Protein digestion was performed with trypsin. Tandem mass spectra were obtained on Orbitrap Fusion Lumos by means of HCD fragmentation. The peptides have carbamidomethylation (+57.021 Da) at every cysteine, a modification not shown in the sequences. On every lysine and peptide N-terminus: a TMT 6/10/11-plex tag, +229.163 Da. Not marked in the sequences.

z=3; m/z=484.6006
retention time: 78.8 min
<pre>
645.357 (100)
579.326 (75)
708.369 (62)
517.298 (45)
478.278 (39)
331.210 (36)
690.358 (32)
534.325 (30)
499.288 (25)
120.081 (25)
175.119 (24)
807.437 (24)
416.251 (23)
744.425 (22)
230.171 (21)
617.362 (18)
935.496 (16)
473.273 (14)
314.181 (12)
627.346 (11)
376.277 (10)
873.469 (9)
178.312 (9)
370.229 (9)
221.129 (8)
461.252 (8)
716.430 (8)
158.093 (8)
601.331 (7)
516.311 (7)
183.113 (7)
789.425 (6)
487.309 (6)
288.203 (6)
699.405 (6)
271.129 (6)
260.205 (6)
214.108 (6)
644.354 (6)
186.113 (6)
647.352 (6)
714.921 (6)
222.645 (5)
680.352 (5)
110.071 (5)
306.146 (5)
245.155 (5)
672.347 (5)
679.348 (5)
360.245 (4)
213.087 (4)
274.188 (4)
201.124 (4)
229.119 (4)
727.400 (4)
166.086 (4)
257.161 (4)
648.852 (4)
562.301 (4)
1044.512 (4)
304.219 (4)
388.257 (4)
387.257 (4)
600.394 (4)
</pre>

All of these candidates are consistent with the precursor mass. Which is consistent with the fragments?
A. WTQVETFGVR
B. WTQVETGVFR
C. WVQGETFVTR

Candidate A.

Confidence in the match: 0.99
Interpreted peaks: [(645.357, "b3"), (579.326, "y5"), (708.369, "y6"), (517.298, "b2"), (478.278, "y4"), (331.210, "y3"), (690.358, "y6-H2O"), (499.288, "b2-H2O"), (120.081, "imm F"), (175.119, "y1"), (807.437, "y7"), (416.251, "b1"), (744.425, "b4"), (230.171, "cleaved tag"), (617.362, "a3"), (935.496, "y8"), (314.181, "y3-NH3"), (627.346, "b3-H2O"), (873.469, "b5"), (461.252, "y4-NH3"), (716.430, "a4"), (158.093, "y1-NH3"), (789.425, "y7-H2O"), (306.146, "internal TFG"), (274.188, "y2"), (201.124, "internal VE-CO"), (229.119, "internal VE"), (727.400, "b4-NH3"), (257.161, "y2-NH3"), (562.301, "y5-NH3"), (388.257, "a1")]